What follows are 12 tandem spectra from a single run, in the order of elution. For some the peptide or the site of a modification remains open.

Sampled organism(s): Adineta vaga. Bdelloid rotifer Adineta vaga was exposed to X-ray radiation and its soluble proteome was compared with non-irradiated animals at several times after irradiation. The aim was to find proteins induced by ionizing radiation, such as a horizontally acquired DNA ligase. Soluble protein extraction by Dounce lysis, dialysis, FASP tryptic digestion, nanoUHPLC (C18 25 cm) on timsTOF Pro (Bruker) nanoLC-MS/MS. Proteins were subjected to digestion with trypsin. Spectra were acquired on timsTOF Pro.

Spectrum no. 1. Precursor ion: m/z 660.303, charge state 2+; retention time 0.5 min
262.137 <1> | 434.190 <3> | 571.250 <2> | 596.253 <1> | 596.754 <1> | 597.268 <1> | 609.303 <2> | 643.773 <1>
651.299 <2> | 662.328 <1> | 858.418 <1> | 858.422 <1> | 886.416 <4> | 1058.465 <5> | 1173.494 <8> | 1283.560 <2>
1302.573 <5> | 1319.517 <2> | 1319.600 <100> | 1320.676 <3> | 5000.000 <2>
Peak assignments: y2 at 262.137, y4 at 434.190, y5 at 571.250, b5 at 662.328, b7 at 886.416, b9 at 1058.465, b10 at 1173.494, a7 at 858.422, prec-H2O++ at 651.299, prec at 1319.600
Shortlist:
1. YRVENSHGDDK (99%)
Formula: C54H82N18O21
Intensity explained: 86%

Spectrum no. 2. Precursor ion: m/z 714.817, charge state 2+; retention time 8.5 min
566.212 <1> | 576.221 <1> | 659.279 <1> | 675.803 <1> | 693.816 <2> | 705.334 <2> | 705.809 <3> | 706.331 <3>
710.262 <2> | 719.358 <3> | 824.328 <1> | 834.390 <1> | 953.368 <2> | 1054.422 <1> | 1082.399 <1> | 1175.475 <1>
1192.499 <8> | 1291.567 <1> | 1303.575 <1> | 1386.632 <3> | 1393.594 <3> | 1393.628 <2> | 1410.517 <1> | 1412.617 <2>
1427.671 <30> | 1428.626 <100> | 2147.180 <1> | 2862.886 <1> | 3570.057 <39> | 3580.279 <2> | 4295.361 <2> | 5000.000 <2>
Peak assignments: y6 at 719.358, y7 at 834.390, y10 at 1192.499, y11 at 1291.567, b6 at 710.262, b7 at 824.328, b8 at 953.368, b9 at 1082.399, y10-NH3 at 1175.475, b10-H2O++ at 576.221, prec-H2O++ at 705.809, prec at 1428.626
Shortlist:
1. HVDENDNEESLK (90%)
Formula: C57H89N17O26
Intensity explained: 55%

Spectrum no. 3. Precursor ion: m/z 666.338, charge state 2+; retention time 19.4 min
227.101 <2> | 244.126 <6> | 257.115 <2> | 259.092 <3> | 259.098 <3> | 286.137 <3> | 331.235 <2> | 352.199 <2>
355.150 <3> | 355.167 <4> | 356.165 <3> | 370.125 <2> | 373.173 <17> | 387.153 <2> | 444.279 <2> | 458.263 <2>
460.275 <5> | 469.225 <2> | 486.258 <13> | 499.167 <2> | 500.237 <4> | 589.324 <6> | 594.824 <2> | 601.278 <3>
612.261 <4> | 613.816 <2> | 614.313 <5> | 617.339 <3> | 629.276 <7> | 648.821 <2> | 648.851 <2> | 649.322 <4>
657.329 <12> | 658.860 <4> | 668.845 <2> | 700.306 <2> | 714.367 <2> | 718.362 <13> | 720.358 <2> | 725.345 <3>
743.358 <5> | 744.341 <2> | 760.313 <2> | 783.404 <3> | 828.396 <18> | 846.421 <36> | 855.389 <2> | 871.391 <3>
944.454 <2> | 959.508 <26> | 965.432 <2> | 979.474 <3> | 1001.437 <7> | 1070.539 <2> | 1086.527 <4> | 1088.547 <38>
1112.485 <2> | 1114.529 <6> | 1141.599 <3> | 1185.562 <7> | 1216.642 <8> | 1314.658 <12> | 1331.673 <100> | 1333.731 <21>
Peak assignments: y3 at 331.235, y4 at 460.275, y5 at 589.324, y6 at 718.362, y7 at 846.421, y8 at 959.508, y9 at 1088.547, y10 at 1216.642, b2 at 244.126, b3 at 373.173, b4 at 486.258, b5 at 614.313, b6 at 743.358, b8 at 1001.437, b9 at 1114.529, b10 at 1185.562, y9-H2O at 1070.539, b2-NH3 at 227.101, b3-H2O at 355.167, b4-NH3 at 469.225, b6-H2O at 725.345, a4 at 458.263, a9 at 1086.527, prec-H2O++ at 657.329, prec at 1331.673, int(EE) at 259.092, int(QEE) at 387.153, int(EIQE) at 500.237
Shortlist:
1. DKEIQEEELAK (99%)
Formula: C56H94N14O23
Intensity explained: 71%

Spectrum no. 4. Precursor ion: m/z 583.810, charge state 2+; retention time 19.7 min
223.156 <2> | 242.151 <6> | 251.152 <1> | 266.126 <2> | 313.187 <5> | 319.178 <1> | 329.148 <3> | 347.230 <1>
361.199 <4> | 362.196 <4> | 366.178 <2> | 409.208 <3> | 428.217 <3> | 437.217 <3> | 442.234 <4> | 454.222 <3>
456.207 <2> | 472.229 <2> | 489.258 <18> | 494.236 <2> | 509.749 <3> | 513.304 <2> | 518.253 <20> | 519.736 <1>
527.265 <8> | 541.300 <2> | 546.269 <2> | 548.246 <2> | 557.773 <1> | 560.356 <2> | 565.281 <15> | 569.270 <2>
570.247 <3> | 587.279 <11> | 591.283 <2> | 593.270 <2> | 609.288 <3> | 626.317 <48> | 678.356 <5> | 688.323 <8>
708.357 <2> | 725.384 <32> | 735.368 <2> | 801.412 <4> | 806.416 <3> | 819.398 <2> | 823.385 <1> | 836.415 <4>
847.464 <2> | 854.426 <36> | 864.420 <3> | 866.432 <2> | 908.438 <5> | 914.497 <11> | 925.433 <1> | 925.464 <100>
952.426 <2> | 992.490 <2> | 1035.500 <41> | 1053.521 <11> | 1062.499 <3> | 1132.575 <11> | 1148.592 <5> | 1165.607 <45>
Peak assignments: y2 at 361.199, y3 at 489.258, y4 at 626.317, y5 at 725.384, y6 at 854.426, y7 at 925.464, y8 at 1053.521, y8++ at 527.265, b2 at 242.151, b3 at 313.187, b4 at 442.234, b5 at 541.300, b6 at 678.356, b7 at 806.416, b8 at 992.490, y3-NH3 at 472.229, y4-NH3 at 609.288, y5-NH3 at 708.357, y6-H2O at 836.415, y7-NH3 at 908.438, a5 at 513.304, int(HQ) at 266.126, int(QAE) at 329.148, int(EVH) at 366.178, int(QAEV) at 428.217, int(AEVH) at 437.217, int(EVHQ) at 494.236
Shortlist:
1. LQAEVHQWR (99%)
Formula: C52H79N17O14
Intensity explained: 58%

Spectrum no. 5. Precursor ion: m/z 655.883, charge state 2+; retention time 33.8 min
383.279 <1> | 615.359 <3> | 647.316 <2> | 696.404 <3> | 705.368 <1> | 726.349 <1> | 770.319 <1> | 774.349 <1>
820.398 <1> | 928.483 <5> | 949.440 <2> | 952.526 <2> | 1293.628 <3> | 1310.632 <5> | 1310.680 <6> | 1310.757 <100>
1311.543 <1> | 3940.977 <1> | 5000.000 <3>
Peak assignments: y6 at 615.359, y9 at 928.483, b3 at 383.279, b6 at 696.404, b9 at 952.526, prec at 1310.757
Shortlist:
1. LLRPTDAANIAR (90%)
Formula: C56H99N19O17
Intensity explained: 80%

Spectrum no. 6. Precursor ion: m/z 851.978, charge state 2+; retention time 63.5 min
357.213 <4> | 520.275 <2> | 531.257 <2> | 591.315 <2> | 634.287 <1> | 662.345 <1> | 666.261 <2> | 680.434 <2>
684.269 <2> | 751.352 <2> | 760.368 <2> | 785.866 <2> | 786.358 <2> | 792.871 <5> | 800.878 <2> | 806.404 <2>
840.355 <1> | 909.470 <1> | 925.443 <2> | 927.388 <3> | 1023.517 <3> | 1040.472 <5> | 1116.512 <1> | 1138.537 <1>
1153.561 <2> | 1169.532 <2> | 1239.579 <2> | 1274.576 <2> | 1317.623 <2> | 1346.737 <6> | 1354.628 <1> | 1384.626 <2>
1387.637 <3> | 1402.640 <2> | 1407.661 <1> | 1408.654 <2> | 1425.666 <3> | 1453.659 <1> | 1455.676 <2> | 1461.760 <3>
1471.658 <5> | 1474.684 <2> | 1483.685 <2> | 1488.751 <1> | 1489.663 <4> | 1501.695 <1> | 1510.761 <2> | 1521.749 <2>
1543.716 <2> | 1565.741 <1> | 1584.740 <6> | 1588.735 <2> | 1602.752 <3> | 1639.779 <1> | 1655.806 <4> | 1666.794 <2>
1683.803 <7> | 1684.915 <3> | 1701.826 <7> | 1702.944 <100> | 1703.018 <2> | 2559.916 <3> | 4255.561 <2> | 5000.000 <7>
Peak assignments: y9 at 909.470, y10 at 1023.517, y13 at 1346.737, y14 at 1461.760, b3 at 357.213, b6 at 680.434, b11-NH3++ at 591.315, prec at 1702.944
Shortlist:
1. KLDPLINTAMTTLGSK (90%)
Formula: C74H131N19O24S
Intensity explained: 46%

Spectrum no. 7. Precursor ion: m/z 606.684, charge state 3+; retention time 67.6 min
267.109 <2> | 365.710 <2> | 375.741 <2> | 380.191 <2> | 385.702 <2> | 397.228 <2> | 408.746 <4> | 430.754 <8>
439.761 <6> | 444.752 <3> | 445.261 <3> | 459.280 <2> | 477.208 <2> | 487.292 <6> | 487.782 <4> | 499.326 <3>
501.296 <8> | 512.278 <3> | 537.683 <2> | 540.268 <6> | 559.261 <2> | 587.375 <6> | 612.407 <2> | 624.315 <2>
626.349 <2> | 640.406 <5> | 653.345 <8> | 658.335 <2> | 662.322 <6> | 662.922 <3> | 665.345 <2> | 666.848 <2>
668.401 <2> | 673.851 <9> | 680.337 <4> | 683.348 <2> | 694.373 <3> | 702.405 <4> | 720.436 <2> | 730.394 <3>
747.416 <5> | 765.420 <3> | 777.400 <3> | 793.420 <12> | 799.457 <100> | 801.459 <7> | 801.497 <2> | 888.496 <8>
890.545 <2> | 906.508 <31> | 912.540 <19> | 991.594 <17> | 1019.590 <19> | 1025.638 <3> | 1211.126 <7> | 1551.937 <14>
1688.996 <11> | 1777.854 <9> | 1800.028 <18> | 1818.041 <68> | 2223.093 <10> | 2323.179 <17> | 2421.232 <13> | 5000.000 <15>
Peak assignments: y5 at 587.375, y6 at 702.405, y7 at 799.457, y8 at 912.540, y14 at 1551.937, y15 at 1688.996, b2 at 267.109, b3 at 380.191, b6 at 680.337, b7 at 793.420, b8 at 906.508, b9 at 1019.590, b12++ at 673.851, b13++ at 730.394, b4-H2O at 477.208, b6-H2O at 662.322, b8-H2O at 888.496, b8-H2O++ at 444.752, b9-H2O++ at 501.296, b12-NH3++ at 665.345, a9 at 991.594, prec at 1818.041, int(PDDLV) at 540.268
Shortlist:
1. EHIDKGLLLPDDLVLK (99%)
Formula: C83H140N20O25
Intensity explained: 64%

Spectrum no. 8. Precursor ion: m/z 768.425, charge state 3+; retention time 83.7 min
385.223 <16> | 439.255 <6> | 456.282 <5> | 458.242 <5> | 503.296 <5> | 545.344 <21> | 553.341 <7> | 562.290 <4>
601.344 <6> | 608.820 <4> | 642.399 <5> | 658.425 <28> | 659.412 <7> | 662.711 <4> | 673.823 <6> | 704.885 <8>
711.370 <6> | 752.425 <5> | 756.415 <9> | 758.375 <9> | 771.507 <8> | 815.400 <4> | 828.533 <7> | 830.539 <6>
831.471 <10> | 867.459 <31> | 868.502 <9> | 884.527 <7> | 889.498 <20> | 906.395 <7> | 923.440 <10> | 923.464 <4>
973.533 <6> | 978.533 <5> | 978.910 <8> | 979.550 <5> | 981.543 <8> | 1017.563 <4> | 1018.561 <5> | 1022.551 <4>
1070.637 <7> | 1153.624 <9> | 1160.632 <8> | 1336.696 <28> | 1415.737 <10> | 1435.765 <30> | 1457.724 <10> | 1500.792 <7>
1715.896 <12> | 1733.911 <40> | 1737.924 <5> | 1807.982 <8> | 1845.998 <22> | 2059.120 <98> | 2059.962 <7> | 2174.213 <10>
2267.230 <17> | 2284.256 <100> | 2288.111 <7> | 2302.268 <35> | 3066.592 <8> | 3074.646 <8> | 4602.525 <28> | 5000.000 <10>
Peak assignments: y5 at 601.344, y7++ at 385.223, y8 at 868.502, y11 at 1153.624, y17 at 1845.998, y20 at 2059.120, b5 at 458.242, b13 at 1336.696, b14 at 1435.765, y16-NH3 at 1715.896
Shortlist:
1. MIGGVLIEHTVGEVVPALQANR (90%)
Formula: C101H171N29O30S
Intensity explained: 27%
Further peaks fit a co-eluting peptide: QLTLIPHENWGGQGLLGLSIR (3+, m/z 768.09): b4 at 456.282, y5 at 545.344, y6 at 658.425, y7 at 771.507, y8 at 828.533, y11 at 1070.637, y16 at 1733.911, y20 at 2174.213

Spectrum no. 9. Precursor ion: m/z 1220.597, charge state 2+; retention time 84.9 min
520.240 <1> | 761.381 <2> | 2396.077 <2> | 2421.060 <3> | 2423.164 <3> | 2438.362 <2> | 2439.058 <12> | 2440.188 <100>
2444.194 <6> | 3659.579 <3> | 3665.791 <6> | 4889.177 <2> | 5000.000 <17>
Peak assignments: b4 at 520.240, b6 at 761.381, prec at 2440.188
Shortlist:
1. NYLEQLGQPLYHSFETEIMK (60%)

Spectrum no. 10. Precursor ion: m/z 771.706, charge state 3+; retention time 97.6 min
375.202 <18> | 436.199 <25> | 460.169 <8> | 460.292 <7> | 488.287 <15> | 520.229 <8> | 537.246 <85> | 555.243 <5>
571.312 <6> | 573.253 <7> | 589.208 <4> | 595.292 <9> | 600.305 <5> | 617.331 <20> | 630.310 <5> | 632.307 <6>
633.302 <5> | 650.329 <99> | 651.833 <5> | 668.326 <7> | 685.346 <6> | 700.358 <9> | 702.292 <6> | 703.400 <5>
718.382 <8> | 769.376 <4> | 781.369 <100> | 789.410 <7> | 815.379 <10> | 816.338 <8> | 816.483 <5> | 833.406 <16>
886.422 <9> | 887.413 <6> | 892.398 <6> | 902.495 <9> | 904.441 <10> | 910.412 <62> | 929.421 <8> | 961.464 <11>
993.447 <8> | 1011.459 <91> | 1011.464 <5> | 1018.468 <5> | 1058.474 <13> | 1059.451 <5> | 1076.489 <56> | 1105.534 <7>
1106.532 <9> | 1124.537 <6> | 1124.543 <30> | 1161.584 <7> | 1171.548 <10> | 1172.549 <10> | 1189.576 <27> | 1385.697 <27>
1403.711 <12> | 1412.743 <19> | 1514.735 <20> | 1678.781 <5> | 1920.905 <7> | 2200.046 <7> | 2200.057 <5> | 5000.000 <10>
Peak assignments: y3 at 436.199, y4 at 537.246, y5 at 650.329, y6 at 781.369, y7 at 910.412, y8 at 1011.459, y9 at 1124.543, b3 at 375.202, b4 at 488.287, b5 at 617.331, b6 at 718.382, b7 at 833.406, b8 at 904.441, b9 at 961.464, b10 at 1076.489, b11 at 1189.576, b13 at 1403.711, y5-NH3 at 633.302, y7-H2O at 892.398, y8-H2O at 993.447, y9-H2O at 1106.532, y15-H2O at 1678.781, y17-H2O at 1920.905, y18-NH3++ at 1018.468, b5-NH3 at 600.305, b8-NH3 at 887.413, b10-H2O at 1058.474, b11-NH3 at 1172.549, b13-H2O at 1385.697, b14-H2O at 1514.735, a4 at 460.292, a11 at 1161.584
Shortlist:
1. FLNLETDAGDILTEMITC[Carbamidomethyl]TR (99%)
Formula: C98H161N25O35S2
Intensity explained: 78%
Further peaks fit a co-eluting peptide: YIIDQGVIPPLC[Carbamidomethyl]ELLSVADAK (3+, m/z 772.08): y7 at 703.400, b7 at 789.410, y8 at 816.483, b8 at 902.495, y13 at 1412.743

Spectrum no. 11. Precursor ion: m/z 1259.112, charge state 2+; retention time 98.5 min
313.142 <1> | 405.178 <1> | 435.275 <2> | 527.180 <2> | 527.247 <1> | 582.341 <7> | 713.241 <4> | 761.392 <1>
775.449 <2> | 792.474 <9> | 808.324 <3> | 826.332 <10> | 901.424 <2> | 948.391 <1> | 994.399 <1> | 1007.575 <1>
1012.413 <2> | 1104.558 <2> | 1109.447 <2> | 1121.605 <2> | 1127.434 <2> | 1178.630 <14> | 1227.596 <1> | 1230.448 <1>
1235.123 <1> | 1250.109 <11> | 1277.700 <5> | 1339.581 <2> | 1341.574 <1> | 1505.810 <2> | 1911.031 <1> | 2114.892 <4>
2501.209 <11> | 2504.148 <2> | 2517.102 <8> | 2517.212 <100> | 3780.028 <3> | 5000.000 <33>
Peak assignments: y3 at 435.275, y4 at 582.341, y6 at 792.474, y8 at 1007.575, y9 at 1121.605, y10 at 1178.630, y11 at 1277.700, y13 at 1505.810, b4 at 527.180, b6 at 713.241, b7 at 826.332, b8 at 1012.413, b9 at 1127.434, b11 at 1339.581, y6-NH3 at 775.449, b7-H2O at 808.324, b8-H2O at 994.399, prec-H2O++ at 1250.109, prec at 2517.212
Shortlist:
1. M[Oxidation]YTDEGIWDLVGNNTPIFFLR (99%)
Formula: C116H169N27O34S
Intensity explained: 70%

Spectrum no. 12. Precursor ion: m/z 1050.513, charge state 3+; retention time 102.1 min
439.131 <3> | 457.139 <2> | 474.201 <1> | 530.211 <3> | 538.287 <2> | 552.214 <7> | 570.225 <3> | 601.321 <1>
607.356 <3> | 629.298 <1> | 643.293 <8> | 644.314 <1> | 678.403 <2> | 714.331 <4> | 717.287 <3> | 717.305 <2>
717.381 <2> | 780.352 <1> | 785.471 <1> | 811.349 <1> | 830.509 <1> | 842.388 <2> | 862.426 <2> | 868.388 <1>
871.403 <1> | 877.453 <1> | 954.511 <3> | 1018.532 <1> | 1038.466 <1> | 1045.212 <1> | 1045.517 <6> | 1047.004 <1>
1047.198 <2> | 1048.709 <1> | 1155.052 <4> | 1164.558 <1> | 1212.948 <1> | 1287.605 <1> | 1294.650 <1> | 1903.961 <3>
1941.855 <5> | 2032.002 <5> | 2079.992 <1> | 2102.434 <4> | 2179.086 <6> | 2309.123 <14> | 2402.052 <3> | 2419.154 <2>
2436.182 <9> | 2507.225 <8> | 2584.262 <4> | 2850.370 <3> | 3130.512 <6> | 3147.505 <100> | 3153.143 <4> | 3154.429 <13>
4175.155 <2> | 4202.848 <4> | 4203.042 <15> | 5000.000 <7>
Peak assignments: y4 at 538.287, y16 at 1903.961, y17 at 2032.002, y18 at 2179.086, y20 at 2436.182, y21 at 2507.225, y24 at 2850.370, b5 at 530.211, b6 at 643.293, b7 at 714.331, b8 at 842.388, y20-NH3 at 2419.154
Shortlist:
1. ADLDDLAQEFQC[Carbamidomethyl]NTQELLHTVVALYDK (90%)
Formula: C137H213N35O48S
Intensity explained: 18%